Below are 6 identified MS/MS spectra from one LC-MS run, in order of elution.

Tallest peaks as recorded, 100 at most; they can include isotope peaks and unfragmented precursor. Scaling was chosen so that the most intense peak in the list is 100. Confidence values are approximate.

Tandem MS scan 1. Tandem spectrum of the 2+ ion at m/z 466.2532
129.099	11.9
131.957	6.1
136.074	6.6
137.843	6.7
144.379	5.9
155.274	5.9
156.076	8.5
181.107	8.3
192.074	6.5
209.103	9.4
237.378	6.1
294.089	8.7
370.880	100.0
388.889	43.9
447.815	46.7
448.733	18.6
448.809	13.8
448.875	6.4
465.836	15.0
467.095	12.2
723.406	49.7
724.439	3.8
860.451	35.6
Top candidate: AHLFQTSK - 90%
Elemental formula: C42H66N12O12
Calculated mass: 930.4923 Da
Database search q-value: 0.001
Taxon: Homo sapiens
Residues whose order the peaks leave open: L3-K8
Fragment annotation:
181.11 → a2+
209.10 → b2+
723.41 → y6+
860.45 → y7+

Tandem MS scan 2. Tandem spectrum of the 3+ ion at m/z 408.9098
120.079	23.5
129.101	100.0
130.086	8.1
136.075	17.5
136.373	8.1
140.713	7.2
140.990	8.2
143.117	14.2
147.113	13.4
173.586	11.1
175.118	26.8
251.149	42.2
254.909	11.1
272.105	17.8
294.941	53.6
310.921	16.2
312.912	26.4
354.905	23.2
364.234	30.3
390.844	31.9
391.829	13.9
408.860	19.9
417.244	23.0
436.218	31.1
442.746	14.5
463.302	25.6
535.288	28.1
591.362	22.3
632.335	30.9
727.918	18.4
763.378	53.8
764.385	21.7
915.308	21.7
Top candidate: LHIVQVVC[+58.0055]KK - 90%
Taxon: Homo sapiens
Fragment annotation:
129.10 → y1-H2O+
130.09 → y1-NH3+
147.11 → y1+
251.15 → b2+
364.23 → b3+
436.22 → y3+
463.30 → b4+
535.29 → y4+
591.36 → b5+

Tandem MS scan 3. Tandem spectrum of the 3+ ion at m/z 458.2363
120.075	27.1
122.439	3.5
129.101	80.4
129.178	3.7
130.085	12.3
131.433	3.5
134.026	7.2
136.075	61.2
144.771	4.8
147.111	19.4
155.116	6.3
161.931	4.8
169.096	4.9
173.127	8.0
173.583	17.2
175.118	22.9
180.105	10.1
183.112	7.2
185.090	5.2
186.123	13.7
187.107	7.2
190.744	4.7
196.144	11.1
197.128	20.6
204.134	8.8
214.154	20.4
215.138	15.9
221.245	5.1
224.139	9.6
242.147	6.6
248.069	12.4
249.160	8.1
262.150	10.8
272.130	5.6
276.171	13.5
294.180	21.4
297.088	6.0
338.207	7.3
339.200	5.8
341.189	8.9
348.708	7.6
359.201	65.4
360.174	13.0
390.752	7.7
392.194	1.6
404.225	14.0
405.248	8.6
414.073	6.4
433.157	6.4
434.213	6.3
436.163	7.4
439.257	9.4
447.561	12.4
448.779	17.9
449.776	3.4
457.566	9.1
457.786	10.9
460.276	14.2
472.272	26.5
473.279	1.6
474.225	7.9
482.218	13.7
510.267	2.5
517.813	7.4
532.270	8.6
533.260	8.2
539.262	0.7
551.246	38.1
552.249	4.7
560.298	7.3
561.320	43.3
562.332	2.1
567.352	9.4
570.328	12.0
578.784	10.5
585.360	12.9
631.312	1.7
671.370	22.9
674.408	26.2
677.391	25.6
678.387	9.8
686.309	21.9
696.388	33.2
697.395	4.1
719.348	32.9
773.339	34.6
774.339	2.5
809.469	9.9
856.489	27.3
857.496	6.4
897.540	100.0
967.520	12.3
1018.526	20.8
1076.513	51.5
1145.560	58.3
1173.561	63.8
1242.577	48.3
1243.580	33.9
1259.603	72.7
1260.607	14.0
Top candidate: INC[+58.0055]QGKTYLFK - 90%
Taxon: Homo sapiens
Fragment annotation:
129.10 → y1-H2O+
130.09 → y1-NH3+
136.08 → immonium Y
147.11 → y1+
204.13 → y3++
276.17 → y2-H2O+
294.18 → y2+
570.33 → y4+
671.37 → y5+
856.49 → y7+
857.50 → y7+ isotope
967.52 → y8-NH3+
1145.56 → y9+
1242.58 → y10-NH3+
1243.58 → y10-NH3+ isotope
1259.60 → y10+
1260.61 → y10+ isotope

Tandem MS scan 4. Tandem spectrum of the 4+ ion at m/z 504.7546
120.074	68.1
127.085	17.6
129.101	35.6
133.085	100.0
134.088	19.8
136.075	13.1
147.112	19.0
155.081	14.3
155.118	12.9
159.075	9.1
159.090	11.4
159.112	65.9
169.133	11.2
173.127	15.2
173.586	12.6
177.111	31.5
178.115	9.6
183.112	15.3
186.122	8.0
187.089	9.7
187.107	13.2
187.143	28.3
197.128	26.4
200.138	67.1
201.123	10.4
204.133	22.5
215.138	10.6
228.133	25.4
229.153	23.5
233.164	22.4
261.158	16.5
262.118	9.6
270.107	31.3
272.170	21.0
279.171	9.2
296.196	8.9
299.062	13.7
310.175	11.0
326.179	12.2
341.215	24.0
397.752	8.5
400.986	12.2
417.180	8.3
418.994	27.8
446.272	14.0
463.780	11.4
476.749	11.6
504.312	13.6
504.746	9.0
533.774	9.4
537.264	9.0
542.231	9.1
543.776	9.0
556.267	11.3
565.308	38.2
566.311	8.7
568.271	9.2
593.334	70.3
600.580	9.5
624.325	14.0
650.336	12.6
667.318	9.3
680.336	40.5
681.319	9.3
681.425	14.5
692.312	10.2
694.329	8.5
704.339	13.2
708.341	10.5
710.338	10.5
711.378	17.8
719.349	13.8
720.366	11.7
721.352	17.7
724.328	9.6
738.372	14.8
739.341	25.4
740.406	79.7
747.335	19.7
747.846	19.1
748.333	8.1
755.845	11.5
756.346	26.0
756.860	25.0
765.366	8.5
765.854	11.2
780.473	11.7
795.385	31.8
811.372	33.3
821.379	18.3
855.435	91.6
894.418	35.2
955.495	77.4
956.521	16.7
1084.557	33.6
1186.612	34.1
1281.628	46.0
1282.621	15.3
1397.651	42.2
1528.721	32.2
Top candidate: NLLFNDNTEC[+58.0055]LARLHGK - 90%
Taxon: Homo sapiens
Fragment annotation:
129.10 → y1-H2O+
147.11 → y1+
186.12 → y2-H2O+
187.11 → y2-NH3+
200.14 → a2+
204.13 → y2+
228.13 → b2+
341.22 → b3+
397.75 → y7++
533.77 → y9-H2O++
650.34 → y11++
681.43 → y6+
755.85 → y13-H2O++
756.35 → y13-NH3++
955.50 → y8+
1084.56 → y9+
1281.63 → y11-H2O+
1282.62 → y11-H2O+ isotope
1397.65 → y12-NH3+
1528.72 → y13+

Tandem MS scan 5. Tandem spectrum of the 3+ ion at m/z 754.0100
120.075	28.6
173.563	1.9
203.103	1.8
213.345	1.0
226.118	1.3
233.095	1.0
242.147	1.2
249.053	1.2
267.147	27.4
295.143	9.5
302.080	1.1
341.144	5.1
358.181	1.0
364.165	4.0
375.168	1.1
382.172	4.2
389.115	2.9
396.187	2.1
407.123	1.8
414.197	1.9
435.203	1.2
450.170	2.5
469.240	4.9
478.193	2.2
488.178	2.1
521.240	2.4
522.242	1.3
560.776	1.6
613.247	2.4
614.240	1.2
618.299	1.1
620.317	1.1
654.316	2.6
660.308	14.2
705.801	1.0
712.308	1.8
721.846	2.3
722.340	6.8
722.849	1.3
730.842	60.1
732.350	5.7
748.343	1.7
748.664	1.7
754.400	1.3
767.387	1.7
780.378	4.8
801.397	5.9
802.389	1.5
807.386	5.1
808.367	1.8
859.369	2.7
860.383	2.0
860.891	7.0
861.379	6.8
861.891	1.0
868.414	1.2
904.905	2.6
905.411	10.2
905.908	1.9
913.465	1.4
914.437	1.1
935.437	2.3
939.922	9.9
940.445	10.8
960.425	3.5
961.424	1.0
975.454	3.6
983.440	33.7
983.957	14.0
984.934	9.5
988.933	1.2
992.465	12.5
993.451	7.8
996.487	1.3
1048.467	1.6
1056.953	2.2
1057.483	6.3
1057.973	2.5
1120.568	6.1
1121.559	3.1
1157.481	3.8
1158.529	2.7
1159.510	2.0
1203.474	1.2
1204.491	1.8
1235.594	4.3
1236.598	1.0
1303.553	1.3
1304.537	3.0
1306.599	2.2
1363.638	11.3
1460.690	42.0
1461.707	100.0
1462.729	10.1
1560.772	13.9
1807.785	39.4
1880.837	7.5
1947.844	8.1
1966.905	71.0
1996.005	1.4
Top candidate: FFSASC[+58.0055]VPGADKGQFPNLC[+58.0055]R - 90%
Taxon: Homo sapiens
Fragment annotation:
226.12 → PGA internal
249.05 → SC[+58.0055] internal
267.15 → a2+
295.14 → b2+
341.14 → PGAD internal
364.17 → b3-H2O+
382.17 → b3+
407.12 → SASC[+58.0055] internal
435.20 → b4-H2O+
469.24 → PGADK internal
560.78 → y9++
618.30 → y10++
660.31 → y5+
721.85 → y13-H2O++
722.34 → y13-NH3++
730.84 → y13++
748.34 → p-NH3+++
780.38 → y14++
807.39 → y6+
860.89 → y15++
935.44 → y7+
939.92 → y17++
975.45 → y8-NH3+
983.44 → y18++
992.47 → y8+
1048.47 → y19-NH3++
1056.95 → y19++
1120.57 → y9+
1235.59 → y10+
1236.60 → y10+ isotope
1306.60 → y11+
1363.64 → y12+
1460.69 → y13+
1807.79 → y16+
1947.84 → y18-H2O+

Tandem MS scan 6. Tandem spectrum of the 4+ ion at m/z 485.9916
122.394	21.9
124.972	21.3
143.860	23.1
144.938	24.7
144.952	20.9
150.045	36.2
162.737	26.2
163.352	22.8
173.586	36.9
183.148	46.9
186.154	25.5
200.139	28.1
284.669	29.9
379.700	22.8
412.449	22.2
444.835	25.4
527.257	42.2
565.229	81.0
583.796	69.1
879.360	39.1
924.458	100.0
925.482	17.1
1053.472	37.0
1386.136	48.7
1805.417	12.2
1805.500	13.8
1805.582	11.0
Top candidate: KC[+58.0055]STSPLLEAC[+58.0055]EFLRK - 90%
Taxon: Homo sapiens
Fragment annotation:
200.14 → y3-NH3++
527.26 → y8++
565.23 → b5+
583.80 → y9++
924.46 → y7+

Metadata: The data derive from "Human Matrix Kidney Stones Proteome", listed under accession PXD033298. Organism of origin: Homo sapiens. Recorded for this sample: material: kidney matrix stone; clinical group: nephrolithiasis; extract: guanidine HCl/EDTA protein extract, tryptic digest. The enzyme used for digestion was trypsin. Note that the instrument was Orbitrap Fusion.